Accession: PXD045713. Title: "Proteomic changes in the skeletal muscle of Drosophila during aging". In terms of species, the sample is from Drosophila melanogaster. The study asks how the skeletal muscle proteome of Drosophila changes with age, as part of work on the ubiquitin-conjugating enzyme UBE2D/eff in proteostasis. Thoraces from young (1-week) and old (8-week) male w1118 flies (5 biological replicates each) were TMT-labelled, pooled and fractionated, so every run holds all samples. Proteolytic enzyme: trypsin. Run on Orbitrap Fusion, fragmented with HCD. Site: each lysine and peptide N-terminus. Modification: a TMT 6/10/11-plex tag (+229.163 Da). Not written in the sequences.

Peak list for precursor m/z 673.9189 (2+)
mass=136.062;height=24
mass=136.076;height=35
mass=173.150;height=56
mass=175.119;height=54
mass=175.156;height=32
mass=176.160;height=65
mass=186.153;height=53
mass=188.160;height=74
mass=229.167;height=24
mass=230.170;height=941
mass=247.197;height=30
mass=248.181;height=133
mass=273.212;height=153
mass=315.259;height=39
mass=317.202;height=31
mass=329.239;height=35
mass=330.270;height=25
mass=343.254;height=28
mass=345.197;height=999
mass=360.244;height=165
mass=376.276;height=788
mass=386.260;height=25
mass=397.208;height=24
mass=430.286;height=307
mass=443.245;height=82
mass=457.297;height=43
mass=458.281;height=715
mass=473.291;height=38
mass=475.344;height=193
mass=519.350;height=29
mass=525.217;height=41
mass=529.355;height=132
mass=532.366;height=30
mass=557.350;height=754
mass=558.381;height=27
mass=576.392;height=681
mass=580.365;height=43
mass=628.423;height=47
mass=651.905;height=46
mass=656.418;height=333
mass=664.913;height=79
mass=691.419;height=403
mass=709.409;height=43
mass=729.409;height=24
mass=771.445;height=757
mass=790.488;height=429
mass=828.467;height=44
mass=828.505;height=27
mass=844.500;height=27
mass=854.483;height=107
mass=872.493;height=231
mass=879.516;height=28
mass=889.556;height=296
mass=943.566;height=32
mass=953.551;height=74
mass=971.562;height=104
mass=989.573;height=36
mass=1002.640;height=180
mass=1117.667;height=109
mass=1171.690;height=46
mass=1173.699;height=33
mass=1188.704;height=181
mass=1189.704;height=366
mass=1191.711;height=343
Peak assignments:
376.276  y1 +K
475.344  y2 +V
576.392  y3 +T
691.419  y4 +D
790.488  y5 +V
889.556  y6 +V
1002.640  y7 +I
345.197  b1 +D
458.281  b2 +I
557.350  b3 +V
656.418  b4 +V
771.445  b5 +D
872.493  b6 +T
971.562  b7 +V
558.381  y3-H2O
854.483  b6-H2O
953.551  b7-H2O
317.202  a1
430.286  a2
529.355  a3
628.423  a4
844.500  a6
943.566  a7
664.913  precursor-H2O²⁺
230.170  whole tag
Call: DIVVDTVK, 0.99
PTMs: only the fixed ones
Error: +0.7 ppm
Intensity explained: 76%
Species: Drosophila melanogaster
Precursor neutral mass: 1345.823 Da
Residues whose order the peaks leave open: none